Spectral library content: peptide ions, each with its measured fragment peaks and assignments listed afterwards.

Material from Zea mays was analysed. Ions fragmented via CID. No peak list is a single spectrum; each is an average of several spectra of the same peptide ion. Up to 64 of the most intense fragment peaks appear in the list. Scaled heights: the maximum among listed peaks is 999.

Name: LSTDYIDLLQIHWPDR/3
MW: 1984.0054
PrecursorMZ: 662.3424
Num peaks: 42
284.1549 111 b3-H2O+
304.1089 132 internal STD
380.1391 157 internal TDY
387.1922 431 y3+
399.1812 89 b4-H2O+
417.1906 189 b4+
439.1747 92
467.1694 137 internal STDY
476.2339 102 y7++
507.2010 89 internal DYID
532.7777 170 y8++
552.2580 176 a5+
562.2402 99 b5-H2O+
573.2688 581 y4+
580.2534 193 b5+
589.3190 261 y9++
589.6247 272
595.6281 116 y14+++
608.2468 117
612.6316 181
646.8311 878 y10++
650.3263 277
656.3293 108 precursor-H2O+++
693.3341 100 b6+
695.2763 99
703.3724 890 y11++
710.3267 652 y5+
720.3915 84
721.3278 120
784.9036 757 y12++
808.3607 108 b7+
823.4097 379 y6+
834.4102 107
842.4165 688 y13++
892.9392 999 y14++
918.4441 206
927.4506 118 y15-H2O++
936.4552 908 y15++
951.4657 392 y7+
1064.5490 218 y8+
1177.6316 97 y9+
1292.6587 136 y10+
Chance of being right: 99%

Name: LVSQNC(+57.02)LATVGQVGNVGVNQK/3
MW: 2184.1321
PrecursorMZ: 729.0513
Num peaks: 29
389.2066 125 y3+
485.2378 81
494.2417 110
534.7694 112
543.7752 54
545.2946 361 y5+
572.2851 75
572.7819 138
603.2465 59
644.3637 143 y6+
674.2826 83
702.3131 127 b6+
757.3196 70
758.4026 190 y7+
775.3309 56
787.3641 43
798.3903 98
815.4242 999
856.3833 92
886.4308 175 b8+
888.4282 75
914.4923 357 y9+
969.4675 297 b9-H2O+
987.4789 217 b9+
1042.5499 84 y10+
1068.5345 71 b10-H2O+
1082.5441 92 y11-NH3+
1099.5695 209 y11+
1134.5045 91
Chance of being right: 99%

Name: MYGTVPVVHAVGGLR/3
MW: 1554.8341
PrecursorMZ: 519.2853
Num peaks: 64
222.0879 69
267.1106 170 a2+
269.1067 74
301.0897 104
304.1214 174
310.1525 101
349.1728 77
353.1263 106
355.1889 102 internal GTVP
365.6597 85
402.2406 115 y4+
403.1854 63
477.2885 64
491.2763 113
492.1859 105
494.2040 101
501.2505 59
501.3063 115 y5+
502.7976 999 y10++
502.8695 132
503.7948 160
504.2750 70
505.8847 88
513.2746 74 precursor-H2O+++
516.3029 77
517.2856 77
552.3320 89 y11++
552.8215 58
572.2448 84
572.3462 263 y6+
574.3503 130
575.2339 59
602.8562 169 y12++
622.8563 167 y13-NH3++
625.4443 58
631.3596 709 y13++
636.7755 83
645.2836 72
655.3246 130
662.3716 59
677.7676 86
680.3412 90
691.4102 68
703.8905 75 y14-H2O++
707.3143 80
709.3979 631 y7+
710.4100 297 y7+ isotope
712.8911 163 y14++
713.9678 61
715.3005 87
724.3587 59
728.3683 61
729.3351 65
731.3902 62
759.4343 58
808.4647 214 y8+
830.4949 71
835.5036 67
907.5355 113 y9+
916.4206 65
918.5233 66
988.5663 103
1004.5911 460 y10+
1006.5848 81
Chance of being right: 99%

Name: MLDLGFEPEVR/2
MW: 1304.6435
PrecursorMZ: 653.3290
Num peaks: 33
201.1185 64
217.1308 122 a2+
245.1249 75
268.1583 61
360.1526 371 b3+
380.1828 40 y6-NH3++
483.2507 65 y4-NH3+
500.2742 257 y4+
532.2555 30
593.3217 77
629.3167 254 y5+
644.3123 43 precursor-H2O++
668.3266 276
670.3437 48
677.3244 28 b6+
688.4245 44
706.4065 56
735.3806 67
741.3703 30
776.3847 165 y6+
778.3973 56
781.4110 48
789.4130 56
800.0791 92
800.7471 85
803.4426 121
833.4047 999 y7+
846.9191 116
858.4450 34
946.4892 241 y8+
1040.6155 30
1061.5126 566 y9+
1174.6014 54 y10+
Chance of being right: 99%